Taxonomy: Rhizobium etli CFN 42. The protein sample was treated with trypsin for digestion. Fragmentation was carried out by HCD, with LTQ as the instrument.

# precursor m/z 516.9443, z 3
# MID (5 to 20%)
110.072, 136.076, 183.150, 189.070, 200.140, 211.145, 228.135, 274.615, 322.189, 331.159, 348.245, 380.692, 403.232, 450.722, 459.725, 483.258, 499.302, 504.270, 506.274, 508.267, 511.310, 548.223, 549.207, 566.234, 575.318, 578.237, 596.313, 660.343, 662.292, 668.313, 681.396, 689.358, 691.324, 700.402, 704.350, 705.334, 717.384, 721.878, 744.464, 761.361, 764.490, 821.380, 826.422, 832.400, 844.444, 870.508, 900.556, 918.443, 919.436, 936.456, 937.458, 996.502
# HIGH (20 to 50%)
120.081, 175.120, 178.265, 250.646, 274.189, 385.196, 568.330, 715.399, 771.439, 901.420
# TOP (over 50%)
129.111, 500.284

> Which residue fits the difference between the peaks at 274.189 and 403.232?
For a gap of 129.043, the match is glutamine (Q) with deamidation, with residue mass 129.043.

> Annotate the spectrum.
110.072 [imm(H)]; 175.120 [y1]; 183.150 [internal-IP-CO]; 211.145 [internal-IP]; 250.646 [y4^2]; 274.189 [y2]; 274.615 [b5-H2O^2]; 322.189 [internal-AHL]; 331.159 [b6-H2O^2]; 380.692 [b7-H2O^2]; 403.232 [y3]; 459.725 [b9-H2O^2]; 483.258 [y4-NH3]; 500.284 [y4]; 548.223 [b5-H2O]; 549.207 [b5-NH3]; 566.234 [b5]; 662.292 [b6-NH3]; 700.402 [y6]; 761.361 [b7-NH3]; 771.439 [y7]; 832.400 [b8-NH3]; 870.508 [y8]; 918.443 [b9-H2O]; 919.436 [b9-NH3]; 936.456 [b9]; 937.458 [b9 M+1]

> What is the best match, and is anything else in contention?
1. QNDAHLVASIPQ(+0.98)VR	0.99

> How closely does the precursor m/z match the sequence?
Theoretical m/z = 516.9425, thus error = +3.5 ppm.

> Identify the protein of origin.
Universal stress UspA protein (RHE_PD00016, Q8KKU4), residues 30 to 43.